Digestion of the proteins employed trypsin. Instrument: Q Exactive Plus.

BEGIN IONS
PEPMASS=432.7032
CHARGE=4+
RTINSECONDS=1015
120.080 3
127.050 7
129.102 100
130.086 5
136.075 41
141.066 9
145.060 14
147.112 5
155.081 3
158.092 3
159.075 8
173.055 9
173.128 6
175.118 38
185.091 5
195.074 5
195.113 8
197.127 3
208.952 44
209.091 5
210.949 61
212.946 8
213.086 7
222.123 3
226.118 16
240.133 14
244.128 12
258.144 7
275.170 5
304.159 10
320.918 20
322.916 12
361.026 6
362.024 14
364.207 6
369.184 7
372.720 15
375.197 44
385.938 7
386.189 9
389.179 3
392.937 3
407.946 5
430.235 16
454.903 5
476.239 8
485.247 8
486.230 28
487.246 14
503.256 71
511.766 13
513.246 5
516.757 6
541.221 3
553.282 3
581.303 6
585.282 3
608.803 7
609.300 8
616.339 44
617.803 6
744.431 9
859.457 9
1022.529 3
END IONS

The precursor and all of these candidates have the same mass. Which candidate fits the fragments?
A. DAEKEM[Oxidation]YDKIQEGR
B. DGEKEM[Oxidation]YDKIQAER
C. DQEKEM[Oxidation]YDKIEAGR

The answer is B, DGEKEM[Oxidation]YDKIQAER. Matched b and y ions by option: 1 for A, 14 for B and 2 for C.

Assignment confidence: 0.99
Annotated peaks: immonium Y = 136.08 | a2 = 145.06 | y1-NH3 = 158.09 | b2 = 173.06 | y1 = 175.12 | internal EK-H2O = 240.13 | internal DK = 244.13 | internal EK = 258.14 | y2 = 304.16 | y6-NH3 2+ = 364.21 | y6 2+ = 372.72 | y3 = 375.20 | y7 2+ = 430.24 | y11 3+ = 476.24 | y4-H2O = 485.25 | y4-NH3 = 486.23 | y4 = 503.26 | y8 2+ = 511.77 | b5-H2O = 541.22 | y9-CH4SO 2+ = 553.28 | y9 2+ = 585.28 | y5 = 616.34 | y6 = 744.43 | y7 = 859.46 | y8 = 1022.53